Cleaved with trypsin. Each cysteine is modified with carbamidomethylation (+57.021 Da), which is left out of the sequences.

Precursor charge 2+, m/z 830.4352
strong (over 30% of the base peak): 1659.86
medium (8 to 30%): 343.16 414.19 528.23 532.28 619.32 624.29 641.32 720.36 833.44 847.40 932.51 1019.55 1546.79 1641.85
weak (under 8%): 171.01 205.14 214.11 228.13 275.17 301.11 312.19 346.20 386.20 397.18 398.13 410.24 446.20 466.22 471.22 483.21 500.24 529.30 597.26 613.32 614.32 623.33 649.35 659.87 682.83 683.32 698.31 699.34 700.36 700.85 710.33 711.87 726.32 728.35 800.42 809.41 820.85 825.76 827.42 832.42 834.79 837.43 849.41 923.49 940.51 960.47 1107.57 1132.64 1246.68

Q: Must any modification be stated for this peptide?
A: No.

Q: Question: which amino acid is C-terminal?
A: Lysine (K)

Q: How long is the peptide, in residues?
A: Peptide length = 17 residues.

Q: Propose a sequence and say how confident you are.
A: INDAGGLSVLTSWAAGK (99%)

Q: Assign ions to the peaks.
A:
  228.13 b2
  275.17 y3
  301.11 internal NDA
  343.16 b3
  346.20 y4
  386.20 a4
  397.18 b4-17
  414.19 b4
  471.22 b5
  500.24 a6
  528.23 b6
  532.28 y5
  613.32 a7
  619.32 y6
  624.29 b7-17
  641.32 b7
  700.36 a8
  710.33 b8-18
  720.36 y7
  728.35 b8
  809.41 b9-18
  827.42 b9
  833.44 y8
  923.49 b10-17
  932.51 y9
  940.51 b10
  1019.55 y10
  1132.64 y11
  1246.68 y13
  1546.79 y16
  1659.86 parent

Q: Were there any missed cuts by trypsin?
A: Count: 0.

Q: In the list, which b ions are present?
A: b2, b3, b4, b5, b6, b7, b8, b9 and b10.